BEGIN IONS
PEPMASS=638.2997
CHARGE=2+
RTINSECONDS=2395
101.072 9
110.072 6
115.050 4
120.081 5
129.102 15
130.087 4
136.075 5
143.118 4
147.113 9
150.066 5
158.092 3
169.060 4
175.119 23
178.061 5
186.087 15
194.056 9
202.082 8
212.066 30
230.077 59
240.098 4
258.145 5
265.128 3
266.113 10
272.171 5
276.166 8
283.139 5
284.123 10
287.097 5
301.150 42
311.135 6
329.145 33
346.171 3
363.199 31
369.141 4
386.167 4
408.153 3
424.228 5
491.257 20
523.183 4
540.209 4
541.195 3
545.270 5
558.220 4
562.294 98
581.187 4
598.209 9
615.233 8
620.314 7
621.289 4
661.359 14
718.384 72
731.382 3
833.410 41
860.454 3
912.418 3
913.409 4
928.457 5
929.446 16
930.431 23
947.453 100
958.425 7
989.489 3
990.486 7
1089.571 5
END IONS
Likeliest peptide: [Formyl]-SNVNDGVAQSTR
Confidence: 80%
Also possible: S[Formyl]NVNDGVAQSTR (10%)
The site of the modification is ambiguous.
Neutral mass: 1274.585 Da
Fragment matches under the best match:
* 947.453 = y9
* 562.294 = y5
* 718.384 = y7
* 230.077 = b2
* 301.150 = a3
* 833.410 = y8
* 329.145 = b3
* 363.199 = y3
* 212.066 = b2-H2O
* 175.119 = y1
* 930.431 = y9-NH3
* 491.257 = y4
* 929.446 = y9-H2O
* 661.359 = y6
* 598.209 = b6-NH3
* 101.072 = immonium Q
* 276.166 = y2
* 202.082 = a2
* 615.233 = b6
* 311.135 = b3-H2O
* 545.270 = y5-NH3
* 287.097 = internal NDG
* 386.167 = internal VNDG
* 913.409 = b9
* 540.209 = b5-H2O
* 558.220 = b5
* 346.171 = y3-NH3
* 158.092 = y1-NH3

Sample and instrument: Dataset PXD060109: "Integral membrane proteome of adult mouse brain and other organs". organism=Mus musculus. Sample details: genotype: wild type; material: skeletal muscle; extract: integral membrane fraction (carbonate-extracted); time: adult. The proteins underwent trypsin digestion.